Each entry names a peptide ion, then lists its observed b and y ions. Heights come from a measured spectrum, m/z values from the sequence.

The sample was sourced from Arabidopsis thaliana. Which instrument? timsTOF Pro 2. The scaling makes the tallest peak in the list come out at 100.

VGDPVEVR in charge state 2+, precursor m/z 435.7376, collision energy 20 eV
272.124	44	b3
274.187	43	y2
369.177	55	b4
403.230	44	y3
502.298	100	y4
599.351	59	y5
696.356	40	b7
714.378	22	y6
771.400	39	y7

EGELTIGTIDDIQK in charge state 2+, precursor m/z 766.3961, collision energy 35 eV
530.246	72	b5
832.441	29	y7
889.463	100	y8
1002.547	36	y9
1103.594	71	y10
1144.537	46	b11
1216.678	6	y11

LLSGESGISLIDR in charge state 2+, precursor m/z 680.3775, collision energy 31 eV
314.207	100	b3
500.271	71	b5
516.314	78	y4
603.346	64	y5
716.430	48	y6
773.452	64	y7
860.484	44	y8
989.526	42	y9
1046.548	69	y10
1133.580	44	y11
1246.664	40	y12

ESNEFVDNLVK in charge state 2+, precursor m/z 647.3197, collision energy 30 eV
460.167	100	b4
588.335	74	y5
687.404	47	y6
834.472	43	y7
963.515	51	y8
1077.557	82	y9

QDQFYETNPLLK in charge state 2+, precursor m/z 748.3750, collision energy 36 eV
260.197	90	y2
372.151	71	b3
470.334	89	y4
685.424	67	y6
811.326	61	b6
814.467	43	y7
977.530	100	y8

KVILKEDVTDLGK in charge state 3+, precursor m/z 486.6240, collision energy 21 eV
413.755	22	b7++
533.293	75	y5
559.309	100	y10++
571.327	19	b10++
582.434	65	b5
615.851	79	y11++
632.361	60	y6
665.385	83	y12++
747.388	71	y7
876.431	39	y8